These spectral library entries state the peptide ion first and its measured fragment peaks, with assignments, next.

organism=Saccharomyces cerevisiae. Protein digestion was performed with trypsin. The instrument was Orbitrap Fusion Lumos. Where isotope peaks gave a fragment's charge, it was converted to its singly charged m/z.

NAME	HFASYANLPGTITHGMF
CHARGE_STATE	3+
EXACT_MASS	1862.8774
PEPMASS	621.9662
1. 186.09|0.040 = int AN
2. 195.09|0.041 = int HG
3. 199.18|0.038
4. 234.12|0.055
5. 235.14|0.150
6. 239.11|0.042 = int TH
7. 257.14|0.052 = a2
8. 263.14|0.041
9. 285.13|0.124 = b2
10. 338.16|0.040 = b3-18
11. 356.17|0.056 = b3
12. 425.19|0.042 = b4-18
13. 443.20|0.042 = b4
14. 452.25|0.043
15. 491.21|0.146 = y4
16. 578.28|0.038 = a5
17. 579.33|0.063
18. 588.26|0.092 = b5-18
19. 592.26|0.128 = y5
20. 606.27|0.200 = b5
21. 607.32|0.113 = int PGTITH
22. 646.33|0.036
23. 664.34|0.145
24. 677.30|0.288 = b6
25. 698.33|0.035
26. 763.35|0.097 = a7
27. 773.34|0.048 = b7-18
28. 774.33|0.048 = b7-17
29. 784.38|0.046
30. 791.35|0.803 = b7
31. 795.38|0.160
32. 806.39|0.049 = y7
33. 863.41|0.174 = y8
34. 876.44|0.075 = a8
35. 887.41|0.040 = b8-17
36. 904.43|0.161 = b8
37. 942.45|0.165 = y9-18
38. 960.46|1.000 = y9
39. 990.43|0.055
40. 1158.52|0.318
Chance of being right: 0.99